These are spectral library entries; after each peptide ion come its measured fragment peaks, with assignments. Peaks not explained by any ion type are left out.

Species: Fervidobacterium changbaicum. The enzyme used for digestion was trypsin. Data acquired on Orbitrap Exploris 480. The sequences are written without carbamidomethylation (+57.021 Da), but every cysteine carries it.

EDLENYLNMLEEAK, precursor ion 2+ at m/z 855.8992
129.102 <40> y1-H2O
136.076 <42> Y immonium
217.083 <31> a2
218.150 <52> y2
227.065 <37> b2-H2O
245.076 <84> b2
340.150 <43> b3-H2O
358.160 <42> b3
476.232 <44> y4
589.318 <36> y5
720.361 <29> y6
834.389 <100> y7
947.484 <83> y8
1110.550 <48> y9
1224.584 <50> y10
Confidence in the match: confident

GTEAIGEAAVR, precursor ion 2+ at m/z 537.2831
131.081 <14> a2
141.066 <31> b2-H2O
158.092 <5> y1-NH3
159.076 <19> b2
175.119 <26> y1
201.087 <14> int EA
270.108 <25> b3-H2O
274.187 <5> y2
288.119 <16> b3
341.144 <9> b4-H2O
359.155 <24> b4
416.262 <16> y4
545.306 <8> y5
602.324 <100> y6
715.408 <45> y7
786.445 <34> y8
915.481 <14> y9
Confidence in the match: confident

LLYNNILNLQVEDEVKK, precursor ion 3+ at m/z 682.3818
129.102 <38> y1-H2O
136.075 <100> Y immonium
147.112 <14> y1
199.180 <98> a2
200.140 <17> int NI-CO
227.175 <28> b2
228.134 <21> int NI
229.092 <21> int NN
275.206 <19> y2
278.114 <34> int YN
342.177 <13> int NNI
392.156 <31> int YNN
505.237 <13> int LYNN
601.317 <11> y10++
618.331 <30> b5
747.395 <20> y6
828.431 <20> y7-H2O
846.453 <32> y7
957.484 <20> y8-NH3
974.512 <24> y8
1087.587 <15> y9
1201.642 <31> y10
1314.722 <38> y11
Confidence in the match: confident

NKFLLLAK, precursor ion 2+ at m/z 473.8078
120.081 <15> F immonium
129.102 <100> y1-H2O
130.086 <22> y1-NH3
147.113 <42> y1
201.124 <6> y2-NH3
218.150 <12> y2
226.119 <8> b2-NH3
243.144 <5> b2
331.234 <5> y3
374.242 <9> int FLL
444.318 <6> y4
465.291 <4> precursor-NH3++
557.403 <9> y5
704.469 <22> y6
Confidence in the match: confident

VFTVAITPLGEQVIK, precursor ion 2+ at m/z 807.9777
120.081 <33> F immonium
147.113 <10> y1
171.113 <8> int VA
173.128 <18> int TV-CO
201.123 <15> int TV
219.150 <33> a2
231.114 <8> int FT-H2O
247.144 <42> b2
249.124 <10> int FT
272.160 <22> int TVA
330.181 <52> b3-H2O
348.192 <41> b3
397.207 <7> int PLGE
429.250 <16> b4-H2O
487.328 <11> y4
500.287 <16> b5-H2O
518.297 <15> b5
525.268 <12> int PLGEQ
624.336 <20> int PLGEQV
673.386 <15> y6
883.525 <100> y8
984.574 <79> y9
1097.656 <47> y10
1168.695 <53> y11
1267.760 <12> y12
1368.820 <14> y13
Confidence in the match: confident

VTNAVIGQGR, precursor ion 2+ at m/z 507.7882
158.092 <22> y1-NH3
173.129 <34> a2
175.119 <58> y1
186.087 <13> int NA
201.124 <30> b2
216.098 <20> int TN
285.157 <12> int NAV
287.136 <17> int TNA
297.156 <11> b3-H2O
315.167 <16> b3
386.203 <23> b4
417.220 <38> y4
530.304 <100> y5
629.374 <53> y6
700.411 <31> y7
814.453 <59> y8
915.500 <17> y9
Confidence in the match: confident